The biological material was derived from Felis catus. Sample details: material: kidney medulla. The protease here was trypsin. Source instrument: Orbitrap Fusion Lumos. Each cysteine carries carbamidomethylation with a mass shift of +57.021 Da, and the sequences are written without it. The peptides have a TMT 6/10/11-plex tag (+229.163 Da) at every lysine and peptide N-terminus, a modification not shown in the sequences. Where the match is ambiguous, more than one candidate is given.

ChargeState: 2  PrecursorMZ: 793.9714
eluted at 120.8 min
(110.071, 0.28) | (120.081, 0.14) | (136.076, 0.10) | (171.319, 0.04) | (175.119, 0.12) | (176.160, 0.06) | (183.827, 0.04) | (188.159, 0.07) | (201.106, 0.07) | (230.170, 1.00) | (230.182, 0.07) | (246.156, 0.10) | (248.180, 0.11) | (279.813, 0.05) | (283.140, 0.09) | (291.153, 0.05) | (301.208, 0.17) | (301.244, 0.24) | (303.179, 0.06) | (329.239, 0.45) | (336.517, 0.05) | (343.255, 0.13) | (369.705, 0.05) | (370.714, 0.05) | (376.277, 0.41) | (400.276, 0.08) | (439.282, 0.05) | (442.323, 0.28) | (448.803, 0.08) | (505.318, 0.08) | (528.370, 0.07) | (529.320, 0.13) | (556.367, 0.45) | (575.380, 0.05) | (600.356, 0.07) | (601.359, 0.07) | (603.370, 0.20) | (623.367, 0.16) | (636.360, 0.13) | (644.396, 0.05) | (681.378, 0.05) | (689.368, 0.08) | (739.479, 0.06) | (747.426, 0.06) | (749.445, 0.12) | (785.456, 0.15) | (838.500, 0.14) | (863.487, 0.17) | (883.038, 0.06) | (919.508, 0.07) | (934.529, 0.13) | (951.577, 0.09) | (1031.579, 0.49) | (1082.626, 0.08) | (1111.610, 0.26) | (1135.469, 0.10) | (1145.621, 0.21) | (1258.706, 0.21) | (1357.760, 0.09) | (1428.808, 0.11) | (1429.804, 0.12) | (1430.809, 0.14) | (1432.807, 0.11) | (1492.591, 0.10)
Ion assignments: 230.170 whole tag, 1031.579 y7, 329.239 b1, 556.367 b3, 376.277 y1, 442.323 b2, 301.244 a1, 1145.621 y8, 1258.706 y9, 863.487 y5, 785.456 parent-NH3^2+, 838.500 b6, 636.360 y3, 934.529 y6, 749.445 y4, 951.577 b7, 283.140 internal NPA, 1082.626 b8, 505.318 y2, 528.370 a3
Shortlist:
- VLNPANLMEK (prob. 99%)
Mods: only the fixed ones
Chemical formula: C65[13C]8H125N15[15N]2O19S
Calculated monoisotopic mass: 1585.9267 Da
Matched intensity: 54%
Bond coverage: 9 of 9
Protein match: GB1/RHD3-type G domain-containing protein (ATL3, A0ABI8AGF4)
Organism: Felis catus
Neutral mass: 1585.928 Da
Order not fixed by the main ion series: none